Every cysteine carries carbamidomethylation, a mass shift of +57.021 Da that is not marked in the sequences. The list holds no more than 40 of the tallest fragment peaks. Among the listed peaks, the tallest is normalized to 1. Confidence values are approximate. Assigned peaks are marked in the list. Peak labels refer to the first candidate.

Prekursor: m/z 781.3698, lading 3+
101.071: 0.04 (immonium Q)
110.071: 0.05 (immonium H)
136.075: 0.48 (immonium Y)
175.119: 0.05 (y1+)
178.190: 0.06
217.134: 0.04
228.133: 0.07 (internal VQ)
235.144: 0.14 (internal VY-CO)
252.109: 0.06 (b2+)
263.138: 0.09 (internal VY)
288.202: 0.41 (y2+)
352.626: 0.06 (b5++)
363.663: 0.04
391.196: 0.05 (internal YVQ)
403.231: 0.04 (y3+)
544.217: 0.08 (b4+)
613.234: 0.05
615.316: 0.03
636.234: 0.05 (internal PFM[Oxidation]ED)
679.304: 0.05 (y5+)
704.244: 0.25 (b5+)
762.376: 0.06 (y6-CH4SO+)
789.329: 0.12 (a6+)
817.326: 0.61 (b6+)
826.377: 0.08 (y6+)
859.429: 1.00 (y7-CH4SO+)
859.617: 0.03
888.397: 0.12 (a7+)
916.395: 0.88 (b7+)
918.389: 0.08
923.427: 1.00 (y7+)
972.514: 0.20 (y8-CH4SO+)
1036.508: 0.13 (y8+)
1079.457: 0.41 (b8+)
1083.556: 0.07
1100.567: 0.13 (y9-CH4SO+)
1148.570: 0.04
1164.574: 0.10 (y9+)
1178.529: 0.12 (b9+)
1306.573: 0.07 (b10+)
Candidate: HNYECLVYVQLPFM[Oxidation]EDLR
Certainty: 99%
Modifications: oxidation on M14; Formula: C105H156N26O31S2; Calculated mass: 2341.0871 Da; Share of listed intensity explained: 94%; Backbone bonds with an ion: 14 of 17; Stretches of unproven order: H1-N2, Y3-E4, M14-E15

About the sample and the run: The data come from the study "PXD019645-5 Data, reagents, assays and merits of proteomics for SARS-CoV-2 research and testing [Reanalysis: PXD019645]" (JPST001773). Peptides were generated by digestion with trypsin. Spectrometer: Orbitrap Fusion Lumos.